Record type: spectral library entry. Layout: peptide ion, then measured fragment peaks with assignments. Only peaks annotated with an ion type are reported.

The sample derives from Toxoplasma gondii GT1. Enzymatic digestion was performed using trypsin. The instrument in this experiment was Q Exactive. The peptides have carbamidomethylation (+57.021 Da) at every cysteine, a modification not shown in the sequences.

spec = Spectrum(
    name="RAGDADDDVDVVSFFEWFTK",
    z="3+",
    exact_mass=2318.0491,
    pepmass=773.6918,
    mz=[169.098,173.056,187.108,207.113,215.102,235.107,248.160,277.117,295.144,395.228,400.196,458.195,463.195,471.230,506.703,511.219,515.706,581.308,586.256,610.267,701.286,710.348,816.310,857.419,915.384,1004.488,1030.405,1091.519,1129.469,1190.594,1297.559,1404.680],
    relInt=[4,3,8,4,6,5,10,6,3,16,6,5,6,6,3,7,7,17,10,3,9,10,55,21,9,18,100,38,27,21,7,5],
    label=["internal VS-H2O","internal GD","internal VS","internal SF-CO","internal DV","internal SF","y2","internal FE","internal FF","y3","b4","b9++","internal FEW","b5","b10-H2O++","internal SFFE","b10++","y4","b6","internal FFEW","b7","y5","b8","y6","b9","y7","b10","y8","b11","y9","b13-H2O","y11"]
)
Confidence: very strong, 99%

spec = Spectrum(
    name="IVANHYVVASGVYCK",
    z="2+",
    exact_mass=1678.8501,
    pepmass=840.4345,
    mz=[129.102,130.086,133.043,136.076,147.113,185.165,213.160,252.109,289.133,290.116,301.131,307.144,323.145,324.102,470.207,486.209,507.305,535.299,626.300,641.817,670.369,681.332,698.362,698.835,713.328,734.354,783.894,784.369,797.432,831.920,883.435,896.500,967.537,982.503,1093.582,1111.592,1145.567,1210.660,1282.623,1373.723],
    relInt=[28,16,13,68,25,35,32,14,13,10,10,100,16,18,89,13,43,43,26,31,20,15,61,11,45,21,18,65,49,31,64,40,25,89,17,25,89,34,25,14],
    label=["y1-H2O","y1-NH3","imm(C(cam))","imm(Y)","y1","a2","b2","internal NH","y2-H2O","y2-NH3","internal HY","y2","internal ANH","internal YC","y3","internal ANHY","a5","b5","y5","y11++","a6","b6-NH3","b6","y12++","y6","y13++","y14++","y7","b7","prec-NH3++","y8","b8","b9","y9","b11-H2O","b11","y10","b12","y11","b13"]
)
Confidence: very strong, 99%

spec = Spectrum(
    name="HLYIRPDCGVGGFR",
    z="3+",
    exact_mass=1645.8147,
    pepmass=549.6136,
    mz=[120.081,136.076,158.093,175.118,223.155,249.160,251.151,277.155,396.203,419.203,436.226,617.311,698.843,752.351,755.385,964.430],
    relInt=[23,16,6,21,48,8,34,5,7,5,5,15,100,22,73,20],
    label=["imm(F)","imm(Y)","y1-NH3","y1","a2","internal LY-CO","b2","internal LY","b3-H2O","y4-NH3","y4","y11++","y12++","y7","y13++","y9"]
)
Confidence: very strong, 99%

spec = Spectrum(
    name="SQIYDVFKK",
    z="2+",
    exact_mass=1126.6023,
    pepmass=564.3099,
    mz=[84.045,84.081,86.097,101.071,120.081,129.102,130.087,136.075,147.113,188.103,198.088,199.071,216.098,249.160,257.197,275.208,276.171,277.154,279.097,329.181,362.171,378.165,392.182,400.222,422.276,491.250,512.283,521.345,525.235,636.373,799.436,912.519,1023.544],
    relInt=[13,17,44,8,12,34,9,13,13,5,6,13,100,5,3,16,19,4,5,9,4,12,12,3,17,7,8,16,5,16,50,45,3],
    label=["imm(Q-NH3)","imm(K-NH3)","imm(L/I)","imm(Q)","imm(F)","y1-H2O","y1-NH3","imm(Y)","y1","a2","b2-H2O","b2-NH3","b2","internal IY-CO","y2-H2O","y2","internal FK","internal IY","internal YD","b3","internal DVF","internal YDV","internal IYD","y6++","y3","internal IYDV","y8-NH3++","y4","internal YDVF","y5","y6","y7","y8-NH3"]
)
Confidence: very strong, 99%